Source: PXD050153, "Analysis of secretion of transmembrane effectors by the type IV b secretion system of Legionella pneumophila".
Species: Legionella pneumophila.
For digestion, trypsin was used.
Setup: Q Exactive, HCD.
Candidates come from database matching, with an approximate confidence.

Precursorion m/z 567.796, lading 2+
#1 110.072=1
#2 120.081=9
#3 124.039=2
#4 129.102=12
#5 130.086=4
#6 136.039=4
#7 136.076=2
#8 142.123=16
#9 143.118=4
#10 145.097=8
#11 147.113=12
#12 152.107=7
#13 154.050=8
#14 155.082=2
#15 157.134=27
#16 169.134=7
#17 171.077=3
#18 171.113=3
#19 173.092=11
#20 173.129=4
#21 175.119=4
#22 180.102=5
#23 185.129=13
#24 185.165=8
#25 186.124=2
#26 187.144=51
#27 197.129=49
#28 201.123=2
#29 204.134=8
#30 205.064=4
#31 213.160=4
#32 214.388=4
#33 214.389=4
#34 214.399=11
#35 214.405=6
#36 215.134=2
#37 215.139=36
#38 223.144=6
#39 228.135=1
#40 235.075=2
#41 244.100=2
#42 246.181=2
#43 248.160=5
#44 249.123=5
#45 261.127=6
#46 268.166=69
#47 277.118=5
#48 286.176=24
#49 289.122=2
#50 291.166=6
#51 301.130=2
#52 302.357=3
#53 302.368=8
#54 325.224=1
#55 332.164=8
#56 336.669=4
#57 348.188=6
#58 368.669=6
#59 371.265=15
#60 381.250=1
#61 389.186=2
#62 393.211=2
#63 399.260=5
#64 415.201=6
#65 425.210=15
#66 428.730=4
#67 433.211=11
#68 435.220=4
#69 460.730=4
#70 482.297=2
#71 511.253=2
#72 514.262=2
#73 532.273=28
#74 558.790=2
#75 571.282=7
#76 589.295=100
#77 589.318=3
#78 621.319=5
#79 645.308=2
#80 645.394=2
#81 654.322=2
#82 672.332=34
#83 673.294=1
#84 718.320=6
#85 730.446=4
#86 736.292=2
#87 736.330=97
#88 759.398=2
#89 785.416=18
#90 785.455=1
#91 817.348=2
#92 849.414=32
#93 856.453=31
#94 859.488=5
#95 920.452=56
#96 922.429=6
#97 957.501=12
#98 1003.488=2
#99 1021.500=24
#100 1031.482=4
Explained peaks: 147.113 is y1 +K, 204.134 is y2 +G, 291.166 is y3 +S, 348.188 is y4 +G, 435.220 is y5 +S, 532.273 is y6 +P, 589.295 is y7 +G, 736.330 is y8 +M[+15.9949], 368.669 is y8^2+, 849.414 is y9 +I, 425.210 is y9^2+, 920.452 is y10 +A, 460.730 is y10^2+, 1021.500 is y11 +T, 511.253 is y11^2+, 215.139 is b2 +IT, 286.176 is b3 +A, 399.260 is b4 +I, 129.102 is y1-H2O, 130.086 is y1-NH3, 186.124 is y2-H2O, 514.262 is y6-H2O, 571.282 is y7-H2O, 672.332 is y8-CH4SO, 718.320 is y8-H2O, 336.669 is y8-CH4SO^2+, 785.416 is y9-CH4SO, 393.211 is y9-CH4SO^2+, 856.453 is y10-CH4SO, 428.730 is y10-CH4SO^2+, 957.501 is y11-CH4SO, 1003.488 is y11-H2O, 197.129 is b2-H2O, 268.166 is b3-H2O, 381.250 is b4-H2O, 482.297 is b5-CH4SO, 187.144 is a2, 371.265 is a4, 558.790 is precursor-H2O^2+, 145.097 is int TA-CO, 155.082 is int GP, 157.134 is int AI-CO, 173.092 is int TA, 185.129 is int AI, 205.064 is int M[+15.9949]G, 261.127 is int IM[+15.9949], 332.164 is int AIM[+15.9949], 389.186 is int AIM[+15.9949]G, 415.201 is int IM[+15.9949]GP, 433.211 is int TAIM[+15.9949]
First choice: ITAIM[+15.9949]GPSGSGK
ID confidence: 0.99
Mods: oxidation on M5; Chemical formula: C47H83N13O17S; Theoretical neutral mass: 1133.5751 Da; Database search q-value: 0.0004; Measured neutral mass: 1133.577 Da